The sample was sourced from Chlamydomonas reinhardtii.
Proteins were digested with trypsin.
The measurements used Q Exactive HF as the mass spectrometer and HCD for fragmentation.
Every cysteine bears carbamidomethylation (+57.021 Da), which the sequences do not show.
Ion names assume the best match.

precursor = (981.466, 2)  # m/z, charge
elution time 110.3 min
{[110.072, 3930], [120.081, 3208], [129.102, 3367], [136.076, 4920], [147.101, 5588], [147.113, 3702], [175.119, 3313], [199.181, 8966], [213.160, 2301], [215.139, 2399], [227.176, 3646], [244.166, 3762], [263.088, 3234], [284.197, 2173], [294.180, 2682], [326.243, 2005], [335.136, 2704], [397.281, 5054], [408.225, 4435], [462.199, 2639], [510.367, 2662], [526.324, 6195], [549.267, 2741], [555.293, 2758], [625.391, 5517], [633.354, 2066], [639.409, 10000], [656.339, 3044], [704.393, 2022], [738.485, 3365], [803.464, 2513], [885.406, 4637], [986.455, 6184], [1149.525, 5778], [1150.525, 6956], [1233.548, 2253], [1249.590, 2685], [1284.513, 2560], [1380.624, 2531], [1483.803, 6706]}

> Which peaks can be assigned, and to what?
120.081 imm. F
129.102 y(1)-18
136.076 imm. Y
147.113 y(1)
199.181 a(2)
227.176 b(2)
284.197 b(3)
294.180 y(2)
408.225 y(3)
555.293 y(4)
656.339 y(5)
885.406 y(8)
986.455 y(9)
1149.525 y(10)
1150.525 y(10) isotope

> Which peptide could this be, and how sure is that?
LLGNNSDVYTGGDTFNFK
How sure: very high

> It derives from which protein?
Uncharacterized protein (CHLRE_09g392867v5, A0A2K3DCH9), residues 1210 to 1227 (not unique: other genes encoding it, 1).